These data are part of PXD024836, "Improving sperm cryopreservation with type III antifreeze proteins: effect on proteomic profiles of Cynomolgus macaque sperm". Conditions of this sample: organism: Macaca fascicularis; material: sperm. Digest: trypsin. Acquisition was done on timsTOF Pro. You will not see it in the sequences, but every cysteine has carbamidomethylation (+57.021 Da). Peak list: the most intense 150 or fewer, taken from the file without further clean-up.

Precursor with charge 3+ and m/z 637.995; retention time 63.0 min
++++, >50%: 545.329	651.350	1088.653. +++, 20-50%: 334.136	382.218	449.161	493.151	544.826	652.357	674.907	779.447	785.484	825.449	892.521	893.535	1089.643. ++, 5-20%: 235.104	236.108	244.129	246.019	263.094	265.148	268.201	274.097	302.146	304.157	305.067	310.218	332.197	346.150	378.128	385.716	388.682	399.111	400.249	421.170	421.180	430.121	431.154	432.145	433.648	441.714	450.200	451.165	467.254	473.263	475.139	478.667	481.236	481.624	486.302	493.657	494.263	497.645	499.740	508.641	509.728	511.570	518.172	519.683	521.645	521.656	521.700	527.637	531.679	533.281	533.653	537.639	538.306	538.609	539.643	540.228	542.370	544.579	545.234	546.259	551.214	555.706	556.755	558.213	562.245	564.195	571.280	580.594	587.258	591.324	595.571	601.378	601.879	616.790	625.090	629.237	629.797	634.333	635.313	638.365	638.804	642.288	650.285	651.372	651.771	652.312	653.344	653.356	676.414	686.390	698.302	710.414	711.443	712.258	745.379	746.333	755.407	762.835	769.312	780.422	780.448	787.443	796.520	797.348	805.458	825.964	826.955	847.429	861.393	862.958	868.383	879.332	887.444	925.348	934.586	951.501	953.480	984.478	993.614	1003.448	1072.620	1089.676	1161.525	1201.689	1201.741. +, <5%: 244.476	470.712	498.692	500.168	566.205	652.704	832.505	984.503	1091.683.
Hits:
1. N[Deamidated]FDDAFLPVLKPHLER - 0.98
Formula: C89H134N22O25
Theoretical neutral mass: 1910.9890 Da
Intensity explained: 31%
Cleavages seen: 10 of 15
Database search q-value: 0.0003
Observed mass: 1910.963 Da
Order not fixed by the main ion series: N1-F2, P8-V9, P12-L14, E15-R16
Peak identities:
304.157,y2
651.350,y5
779.447,y6
892.521,y7
1088.653,y9
544.826,y9^2
1201.741,y10
601.378,y10^2
674.907,y11^2
710.414,y12^2
825.449,y14^2
378.128,b3
493.151,b4
564.195,b5
634.333,y5-NH3
475.139,b4-H2O
1003.448,b9-NH3
235.104,a2
332.197,int(AFL)
334.136,int(DAF)
449.161,int(FDDA)
601.879,y10^2 isotope
780.448,y6 isotope